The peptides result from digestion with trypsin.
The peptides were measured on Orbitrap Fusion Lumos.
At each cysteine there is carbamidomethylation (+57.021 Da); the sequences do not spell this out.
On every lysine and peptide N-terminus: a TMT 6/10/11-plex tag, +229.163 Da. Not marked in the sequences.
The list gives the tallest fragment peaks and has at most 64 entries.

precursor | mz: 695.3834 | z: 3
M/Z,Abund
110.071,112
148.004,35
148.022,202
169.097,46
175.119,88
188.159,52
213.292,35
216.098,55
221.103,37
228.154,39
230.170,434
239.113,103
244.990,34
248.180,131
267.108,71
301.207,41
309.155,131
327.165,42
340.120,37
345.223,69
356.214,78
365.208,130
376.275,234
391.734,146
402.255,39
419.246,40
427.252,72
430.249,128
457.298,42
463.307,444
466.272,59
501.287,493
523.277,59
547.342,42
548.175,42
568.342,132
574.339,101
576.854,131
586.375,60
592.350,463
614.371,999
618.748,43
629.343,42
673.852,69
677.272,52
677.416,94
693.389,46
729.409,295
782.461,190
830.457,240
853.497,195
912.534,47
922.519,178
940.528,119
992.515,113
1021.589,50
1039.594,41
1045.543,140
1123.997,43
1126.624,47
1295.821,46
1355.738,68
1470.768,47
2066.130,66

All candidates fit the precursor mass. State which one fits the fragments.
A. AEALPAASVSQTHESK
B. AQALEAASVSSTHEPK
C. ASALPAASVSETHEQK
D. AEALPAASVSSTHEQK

Candidate A: AEALPAASVSQTHESK. Matching the b and y ions to the spectrum gives 19 for A, 2 for B, 2 for C and 13 for D.

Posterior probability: 99%
Peak identities: {"376.275": "y1", "463.307": "y2", "592.350": "y3", "729.409": "y4", "365.208": "y4++", "830.457": "y5", "1045.543": "y7", "523.277": "y7++", "1470.768": "y12", "301.207": "b1", "430.249": "b2", "501.287": "b3", "614.371": "b4", "782.461": "b6", "853.497": "b7", "940.528": "b8", "1039.594": "b9", "1126.624": "b10", "1355.738": "b12", "574.339": "y3-H2O", "922.519": "b8-H2O", "1021.589": "b9-H2O", "402.255": "a2", "586.375": "a4", "912.534": "a8", "169.097": "int(PA)", "216.098": "int(SQ)", "221.103": "int(TH-H2O)", "239.113": "int(TH)", "267.108": "int(HE)", "327.165": "int(PAAS)", "110.071": "immonium H", "230.170": "cleaved tag"}